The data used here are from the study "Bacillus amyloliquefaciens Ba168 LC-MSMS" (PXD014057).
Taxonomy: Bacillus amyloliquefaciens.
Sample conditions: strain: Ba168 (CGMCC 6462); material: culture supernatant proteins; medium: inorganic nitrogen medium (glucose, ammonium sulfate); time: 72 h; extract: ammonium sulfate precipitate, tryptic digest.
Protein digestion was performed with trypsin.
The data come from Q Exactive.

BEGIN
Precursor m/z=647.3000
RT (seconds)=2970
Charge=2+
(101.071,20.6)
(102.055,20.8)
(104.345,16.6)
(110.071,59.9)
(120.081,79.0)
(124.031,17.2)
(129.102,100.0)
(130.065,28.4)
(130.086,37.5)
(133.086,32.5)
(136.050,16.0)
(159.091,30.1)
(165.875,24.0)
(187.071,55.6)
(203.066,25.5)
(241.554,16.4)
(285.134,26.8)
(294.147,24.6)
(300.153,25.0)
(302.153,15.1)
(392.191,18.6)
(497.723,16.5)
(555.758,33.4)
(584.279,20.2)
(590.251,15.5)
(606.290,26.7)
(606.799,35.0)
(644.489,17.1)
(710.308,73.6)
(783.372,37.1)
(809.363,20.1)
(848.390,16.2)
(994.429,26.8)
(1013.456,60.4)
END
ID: EGIFHTEWM[+15.9949]K
P(correct): 90%
Also possible: -
Formula: C59H84N14O17S; Theoretical neutral mass: 1292.5860 Da; Matched intensity: 58%; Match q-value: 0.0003; Neutral mass: 1292.585 Da
Peak identities: 102.055 is a1, 110.071 is immonium H, 120.081 is immonium F, 129.102 is y1-H2O, 130.086 is y1-NH3, 159.091 is immonium W, 187.071 is b2, 285.134 is int(FH), 294.147 is y2, 300.153 is b3, 497.723 is y7++, 584.279 is b5, 710.308 is y5, 783.372 is y6-CH4SO, 994.429 is y7